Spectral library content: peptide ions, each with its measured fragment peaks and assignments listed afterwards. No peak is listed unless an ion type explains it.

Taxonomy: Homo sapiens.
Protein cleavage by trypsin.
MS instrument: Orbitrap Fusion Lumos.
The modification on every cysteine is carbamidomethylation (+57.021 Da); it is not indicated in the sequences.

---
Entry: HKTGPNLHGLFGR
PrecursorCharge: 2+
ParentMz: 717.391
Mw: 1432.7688
mzs: [175.118, 248.150, 266.161, 367.210, 549.312, 584.811, 648.862, 686.374, 708.384, 708.876, 1010.553, 1067.572, 1150.611, 1151.583, 1168.618]
intensities: [0.180, 0.171, 0.369, 0.050, 0.100, 0.068, 0.169, 0.114, 0.147, 0.147, 0.106, 0.388, 0.115, 0.084, 1.000]
ion: ["y(1)", "b(2)-18", "b(2)", "b(3)", "y(5)", "y(11)^2", "y(12)^2", "y(6)", "prec-18^2", "prec-17^2", "y(9)", "y(10)", "y(11)-18", "y(11)-17", "y(11)"]
Confidence: secure, 99%